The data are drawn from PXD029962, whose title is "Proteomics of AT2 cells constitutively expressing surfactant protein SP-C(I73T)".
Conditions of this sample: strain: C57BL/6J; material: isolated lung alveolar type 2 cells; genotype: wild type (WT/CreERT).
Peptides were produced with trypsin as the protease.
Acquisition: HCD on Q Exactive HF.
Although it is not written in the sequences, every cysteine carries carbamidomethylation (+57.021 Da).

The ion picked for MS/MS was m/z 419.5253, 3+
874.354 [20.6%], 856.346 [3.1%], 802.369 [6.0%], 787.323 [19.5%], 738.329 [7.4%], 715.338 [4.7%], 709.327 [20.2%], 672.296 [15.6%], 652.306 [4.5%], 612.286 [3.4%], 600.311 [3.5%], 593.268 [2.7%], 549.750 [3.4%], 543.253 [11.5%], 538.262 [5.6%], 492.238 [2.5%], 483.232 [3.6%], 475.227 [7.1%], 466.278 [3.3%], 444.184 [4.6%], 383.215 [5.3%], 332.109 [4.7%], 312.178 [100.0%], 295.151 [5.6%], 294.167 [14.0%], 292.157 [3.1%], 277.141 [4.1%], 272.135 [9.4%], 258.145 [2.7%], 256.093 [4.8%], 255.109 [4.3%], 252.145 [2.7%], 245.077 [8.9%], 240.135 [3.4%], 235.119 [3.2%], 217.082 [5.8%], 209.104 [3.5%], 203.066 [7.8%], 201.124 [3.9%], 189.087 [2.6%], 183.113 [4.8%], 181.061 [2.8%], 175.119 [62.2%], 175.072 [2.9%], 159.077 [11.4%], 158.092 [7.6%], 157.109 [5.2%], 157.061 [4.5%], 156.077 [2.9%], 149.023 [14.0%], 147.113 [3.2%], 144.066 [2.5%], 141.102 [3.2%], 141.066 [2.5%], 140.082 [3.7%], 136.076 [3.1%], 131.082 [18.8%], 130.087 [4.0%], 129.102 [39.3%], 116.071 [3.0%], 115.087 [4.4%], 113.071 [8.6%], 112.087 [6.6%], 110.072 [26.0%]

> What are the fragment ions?
y1 +R (175.119), y2 +H (312.178), y4^2+ +RD (292.157), y8^2+ (492.238), y9^2+ +D (549.750), y10^2+ +S (593.268), b2 +AS (159.077), y1-H2O (157.109), y1-NH3 (158.092), y2-H2O (294.167), y2-NH3 (295.151), y6-NH3 (738.329), y8-H2O^2+ (483.232), b2-H2O (141.066), b3-H2O (256.093), a2 (131.082), SD-CO internal (175.072), SD internal (203.066), DE-CO internal (217.082), DE internal (245.077), DR internal (272.135), SDE internal (332.109), GDRD internal (444.184), immonium H (110.072), immonium R-NH3 (112.087)

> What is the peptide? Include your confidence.
ASDEVGDRDHR 0.99

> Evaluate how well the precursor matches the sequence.
Calc. m/z 419.5253, error -0.1 ppm.

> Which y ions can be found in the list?
y1, y2, y4, y8, y9 and y10.

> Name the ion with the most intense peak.
The signal at m/z 312.178 corresponds to y2, namely the last 2 residues (HR), charge 1+.

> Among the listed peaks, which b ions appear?
b2.